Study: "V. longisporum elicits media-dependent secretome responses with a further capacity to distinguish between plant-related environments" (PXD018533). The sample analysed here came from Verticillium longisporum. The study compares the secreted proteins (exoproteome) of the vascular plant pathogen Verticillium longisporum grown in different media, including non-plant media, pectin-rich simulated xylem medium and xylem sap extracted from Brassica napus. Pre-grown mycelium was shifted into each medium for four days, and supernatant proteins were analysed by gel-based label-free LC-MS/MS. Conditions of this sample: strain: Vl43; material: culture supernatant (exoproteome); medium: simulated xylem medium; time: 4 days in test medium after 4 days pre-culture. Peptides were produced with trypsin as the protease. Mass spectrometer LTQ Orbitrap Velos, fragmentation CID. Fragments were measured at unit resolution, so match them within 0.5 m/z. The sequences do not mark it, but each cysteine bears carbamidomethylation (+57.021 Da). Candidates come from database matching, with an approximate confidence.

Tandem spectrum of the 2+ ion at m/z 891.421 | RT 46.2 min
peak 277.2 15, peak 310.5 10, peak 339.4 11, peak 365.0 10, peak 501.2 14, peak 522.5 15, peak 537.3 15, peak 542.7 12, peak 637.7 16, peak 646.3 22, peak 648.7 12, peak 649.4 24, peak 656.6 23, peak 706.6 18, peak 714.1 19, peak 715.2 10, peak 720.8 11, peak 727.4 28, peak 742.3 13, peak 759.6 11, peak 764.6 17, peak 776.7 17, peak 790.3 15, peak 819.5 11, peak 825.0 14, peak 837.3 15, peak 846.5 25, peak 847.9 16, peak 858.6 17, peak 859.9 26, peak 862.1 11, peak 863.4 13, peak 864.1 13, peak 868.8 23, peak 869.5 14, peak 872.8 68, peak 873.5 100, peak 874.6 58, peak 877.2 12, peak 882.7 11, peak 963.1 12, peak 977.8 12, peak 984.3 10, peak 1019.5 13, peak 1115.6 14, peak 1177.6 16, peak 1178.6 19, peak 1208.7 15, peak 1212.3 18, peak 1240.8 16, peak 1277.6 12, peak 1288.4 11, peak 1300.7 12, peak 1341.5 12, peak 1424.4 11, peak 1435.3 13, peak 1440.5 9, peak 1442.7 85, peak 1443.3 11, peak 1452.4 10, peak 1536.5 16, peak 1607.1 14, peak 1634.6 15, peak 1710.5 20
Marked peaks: 1442.7 b15, 727.4 y14++, 649.4 y6, 1177.6 y12, 882.7 p-H2O++, 819.5 y8
Best candidate: VDGGFEDGADLGPVISPH
Confidence: probable
Not ruled out: n/a
Elemental formula: C78H116N20O28
Monoisotopic mass: 1780.8268 Da
Intensity explained: 15%
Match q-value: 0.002
Precursor neutral mass: 1780.827 Da
Cleavage: one end was not made by the enzyme
Residues whose order the peaks leave open: V1-G4, F5-E6, D7-D10, L11-G12, P13-I15, S16-H18